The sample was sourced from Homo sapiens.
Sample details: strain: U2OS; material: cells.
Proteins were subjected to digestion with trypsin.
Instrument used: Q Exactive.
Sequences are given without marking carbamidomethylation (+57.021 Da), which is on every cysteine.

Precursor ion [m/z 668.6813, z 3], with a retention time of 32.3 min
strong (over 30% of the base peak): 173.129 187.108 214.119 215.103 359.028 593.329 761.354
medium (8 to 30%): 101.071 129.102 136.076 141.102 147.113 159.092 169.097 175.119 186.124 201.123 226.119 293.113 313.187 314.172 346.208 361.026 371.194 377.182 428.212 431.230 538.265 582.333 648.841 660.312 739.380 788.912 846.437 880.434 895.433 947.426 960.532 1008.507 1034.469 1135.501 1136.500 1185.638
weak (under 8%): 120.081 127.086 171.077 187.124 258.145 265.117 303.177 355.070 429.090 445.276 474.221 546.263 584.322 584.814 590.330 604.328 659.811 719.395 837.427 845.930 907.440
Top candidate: DVVNVYEPQLQHHVAQK - very strong, 99%
PTMs: none
Formula: C89H138N26O27
Mass error: -0.2 ppm
Cleavages seen: 11 of 16
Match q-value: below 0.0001
From protein: UDP-N-acetylhexosamine pyrophosphorylase (UAP1, Q16222)
Observed mass: 2003.022 Da
Ion assignments: 101.071 immonium Q, 129.102 y1-H2O, 136.076 immonium Y, 147.113 y1, 186.124 internal VN-CO, 187.108 a2, 214.119 internal VN, 215.103 b2, 226.119 internal PQ, 258.145 y2-NH3, 265.117 internal YE-CO, 293.113 internal YE, 313.187 internal VVN, 314.172 b3, 346.208 y3, 377.182 internal NVY, 428.212 b4, 445.276 y4, 582.333 y5, 584.814 y10-NH3^2, 593.329 y10^2, 648.841 y11-H2O^2, 719.395 y6, 739.380 y12^2, 788.912 y13^2, 837.427 y14-NH3^2, 845.930 y14^2, 960.532 y8, 1185.638 y10